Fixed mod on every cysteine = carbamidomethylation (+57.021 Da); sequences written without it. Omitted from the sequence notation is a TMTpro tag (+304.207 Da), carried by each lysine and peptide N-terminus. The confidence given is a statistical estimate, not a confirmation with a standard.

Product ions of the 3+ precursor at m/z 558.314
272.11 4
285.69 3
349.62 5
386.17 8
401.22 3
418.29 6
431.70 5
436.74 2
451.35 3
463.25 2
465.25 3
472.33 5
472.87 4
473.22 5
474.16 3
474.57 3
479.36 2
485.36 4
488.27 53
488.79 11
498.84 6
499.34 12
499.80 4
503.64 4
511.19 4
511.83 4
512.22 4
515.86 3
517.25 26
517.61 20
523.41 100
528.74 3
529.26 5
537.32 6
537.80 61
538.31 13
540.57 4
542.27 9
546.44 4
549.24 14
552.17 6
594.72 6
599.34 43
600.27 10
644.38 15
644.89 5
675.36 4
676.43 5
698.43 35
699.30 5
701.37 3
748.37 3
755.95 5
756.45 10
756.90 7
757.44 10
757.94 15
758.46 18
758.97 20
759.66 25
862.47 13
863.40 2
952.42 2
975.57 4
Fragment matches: y3 at 386.17 | b1 at 418.29 | y9++ at 463.25 | y4 at 485.36 | b7++ at 488.27 | b8++ at 537.80 | y5 at 542.27 | y6 at 599.34 | y6 M+1 at 600.27 | b11++ at 644.38 | y7 at 698.43 | y7 M+1 at 699.30 | b12++ at 701.37 | b5 at 748.37 | b6 at 862.47 | b6 M+1 at 863.40 | b7 at 975.57
Best hit: LGDGTNIVGGVNPR (0.99)
Mods: only the fixed ones | Explained intensity: 39% | Organism: Streptomyces formicae | Neutral mass: 1671.920 Da | Peptide ends: one end was not made by the enzyme | Stretches of unproven order: G2-T5, P13-R14

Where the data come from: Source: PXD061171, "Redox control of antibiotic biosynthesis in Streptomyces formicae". In terms of species, the sample is from Streptomyces formicae. Conditions of this sample: material: whole-cell biomass; medium: SFM agar; time: 5 days growth. Digestion was done with trypsin. MS/MS on Orbitrap Eclipse, fragmentation by CID. The fragment scans are low resolution (about ±0.5 m/z).